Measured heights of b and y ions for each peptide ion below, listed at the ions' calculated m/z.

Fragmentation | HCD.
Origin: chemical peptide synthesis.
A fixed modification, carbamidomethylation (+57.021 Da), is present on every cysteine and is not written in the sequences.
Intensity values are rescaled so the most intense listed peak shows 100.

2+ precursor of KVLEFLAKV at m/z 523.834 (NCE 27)
118.086 6.5 [y1]
228.171 16.8 [b2]
246.181 32.6 [y2]
317.218 15.9 [y3]
341.255 8.2 [b3]
410.252 1.5 [y7^2]
430.302 7.4 [y4]
465.295 7.9 [b8^2]
470.297 10.3 [b4]
577.371 17.7 [y5]
617.366 9.7 [b5]
706.413 20.1 [y6]
730.450 29.0 [b6]
801.487 100.0 [b7]
819.497 97.3 [y7]
918.566 54.4 [y8]
929.582 10.5 [b8]

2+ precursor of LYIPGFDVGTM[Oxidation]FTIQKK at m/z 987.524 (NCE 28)
147.113 2.8 [y1]
275.208 2.8 [y2]
277.155 28.4 [b2]
390.239 2.5 [b3]
403.266 2.7 [y3]
516.350 1.1 [y4]
617.398 2.0 [y5]
715.871 1.8 [y12^2]
744.382 1.3 [y13^2]
764.466 1.7 [y6]
792.908 100.0 [y14^2]
849.450 17.7 [y15^2]
905.477 1.3 [b8]
930.982 1.4 [y16^2]
1012.550 1.4 [y8]
1069.571 8.9 [y9]
1168.639 5.2 [y10]
1283.666 6.5 [y11]
1487.756 2.6 [y13]
1584.809 26.0 [y14]
1697.893 1.3 [y15]

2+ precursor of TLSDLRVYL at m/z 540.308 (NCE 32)
132.102 3.2 [y1]
215.139 17.6 [b2]
295.165 3.3 [y2]
302.171 1.1 [b3]
393.229 0.4 [b7^2]
417.198 0.7 [b4]
550.335 5.2 [y4]
663.419 49.4 [y5]
686.383 3.7 [b6]
778.446 10.0 [y6]
785.452 3.8 [b7]
865.478 100.0 [y7]
948.515 2.6 [b8]
978.562 3.6 [y8]

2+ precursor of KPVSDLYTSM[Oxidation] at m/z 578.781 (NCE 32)
166.053 100.0 [y1]
226.155 4.9 [b2]
253.085 89.4 [y2]
325.223 11.7 [b3]
354.133 18.3 [y3]
402.219 0.5 [b7^2]
412.255 5.1 [b4]
452.742 1.1 [b8^2]
517.196 3.7 [y4]
527.282 8.8 [b5]
640.366 31.1 [b6]
803.430 42.2 [b7]
904.477 31.1 [b8]
991.509 15.8 [b9]

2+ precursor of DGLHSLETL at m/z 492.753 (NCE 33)
132.102 100.0 [y1]
173.056 4.4 [b2]
212.103 0.5 [b4^2]
233.150 56.2 [y2]
286.140 1.4 [b3]
312.161 2.5 [b6^2]
350.187 0.7 [y6^2]
376.682 3.5 [b7^2]
423.199 30.6 [b4]
427.206 5.6 [b8^2]
510.231 31.0 [b5]
752.357 46.3 [b7]
853.405 12.4 [b8]

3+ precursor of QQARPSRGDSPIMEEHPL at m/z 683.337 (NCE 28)
229.155 100.0 [y2]
257.124 1.3 [b2]
366.214 3.8 [y3]
484.263 1.8 [b4]
495.256 4.6 [y4]
498.752 24.2 [b9^2]
542.268 6.0 [b10^2]
624.299 1.7 [y5]
647.337 4.4 [b12^2]
668.347 2.3 [b6]
712.857 5.1 [b13^2]
755.339 3.2 [y6]
777.378 18.2 [b14^2]
782.875 4.0 [y14^2]
841.899 57.1 [b15^2]
896.444 21.9 [y16^2]
910.429 94.4 [b16^2]
1052.508 4.5 [y9]

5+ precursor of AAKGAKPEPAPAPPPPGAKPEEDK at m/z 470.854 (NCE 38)
143.081 9.8 [b2]
147.113 17.7 [y1]
262.140 27.7 [y2]
271.176 3.5 [b3]
284.164 0.7 [b9^3]
307.843 0.6 [b10^3]
309.142 4.4 [y5^2]
312.695 2.8 [b7^2]
328.198 6.0 [b4]
340.194 2.0 [b11^3]
356.517 5.4 [y10^3]
377.216 7.7 [b8^2]
388.868 5.4 [y11^3]
391.182 9.1 [y3]
399.235 17.2 [b5]
421.219 6.1 [y12^3]
425.743 19.8 [b9^2]
437.219 7.5 [y8^2]
461.261 100.0 [b10^2]
477.249 3.2 [y14^3]
485.746 84.4 [y9^2]
509.788 29.6 [b11^2]
520.225 4.7 [y4]
527.330 5.1 [b6]
534.272 77.3 [y10^2]
545.306 73.3 [b12^2]
582.798 19.3 [y11^2]
617.278 54.2 [y5]
624.383 4.5 [b7]
631.325 2.9 [y12^2]
651.342 7.4 [y19^3]
745.373 6.1 [y6]
753.425 9.9 [b8]
816.410 3.9 [y7]
850.478 5.1 [b9]
873.431 15.3 [y8]
921.515 19.5 [b10]
970.484 25.3 [y9]
1067.537 6.4 [y10]
1164.589 0.7 [y11]

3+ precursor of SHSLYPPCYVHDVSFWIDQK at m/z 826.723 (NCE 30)
147.113 8.1 [y1]
225.098 91.3 [b2]
275.171 25.2 [y2]
312.130 29.1 [b3]
343.169 1.7 [b6^2]
390.198 20.7 [y3]
425.214 19.3 [b4]
503.282 9.4 [y4]
588.278 25.7 [b5]
637.812 4.6 [y10^2]
685.330 2.2 [b6]
689.362 9.6 [y5]
836.430 4.7 [y6]
848.893 1.5 [y13^2]
895.404 1.6 [b15^2]
897.419 12.6 [y14^2]
923.462 9.0 [y7]
942.414 2.4 [b8]
945.946 100.0 [y15^2]
988.443 2.0 [b16^2]
1022.531 8.5 [y8]
1027.477 11.9 [y16^2]
1102.499 1.7 [b18^2]
1137.557 8.7 [y9]
1274.616 10.6 [y10]
1373.685 1.9 [y11]
1536.748 1.7 [y12]
1793.832 4.5 [y14]

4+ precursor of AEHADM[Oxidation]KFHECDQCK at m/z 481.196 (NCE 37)
147.113 57.6 [y1]
201.087 30.7 [b2]
307.143 90.5 [y2]
338.146 100.0 [b3]
355.633 3.5 [y5^2]
409.183 27.9 [b4]
435.202 31.9 [y3]
466.858 19.6 [y10^3]
488.684 66.7 [y7^2]
524.210 98.6 [b5]
542.237 10.7 [b9^2]
550.229 52.8 [y4]
562.218 53.9 [y8^2]
574.566 10.1 [y13^3]
606.759 4.9 [b10^2]
626.266 33.4 [y9^2]
699.784 13.2 [y10^2]
710.260 79.1 [y5]
757.297 4.5 [y11^2]
792.816 4.6 [y12^2]
839.302 70.7 [y6]
976.361 40.2 [y7]
1123.430 18.2 [y8]

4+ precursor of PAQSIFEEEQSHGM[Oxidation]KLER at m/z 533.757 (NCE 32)
169.097 43.1 [b2]
175.119 38.9 [y1]
297.156 69.6 [b3]
384.188 66.1 [b4]
417.246 11.4 [y3]
443.732 81.9 [y7^2]
487.248 42.6 [y8^2]
497.272 50.1 [b5]
545.919 12.7 [y13^3]
551.277 23.1 [y9^2]
615.798 56.6 [y10^2]
644.340 23.7 [b6]
680.320 100.0 [y11^2]
744.841 82.2 [y12^2]
749.397 20.4 [y6]
773.383 14.8 [b7]
818.375 30.2 [y13^2]
886.456 43.7 [y7]

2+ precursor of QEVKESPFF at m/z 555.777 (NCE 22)
166.086 100.0 [y1]
258.108 19.3 [b2]
313.155 14.1 [y2]
357.177 4.5 [b3]
377.692 3.9 [y6^2]
399.703 8.5 [b7^2]
410.207 33.7 [y3]
427.226 2.0 [y7^2]
473.237 33.6 [b8^2]
497.239 8.3 [y4]
614.314 2.0 [b5]
626.282 2.7 [y5]
701.346 8.6 [b6]
754.377 18.5 [y6]
798.399 2.0 [b7]
853.445 28.4 [y7]
945.468 19.0 [b8]
982.488 4.9 [y8]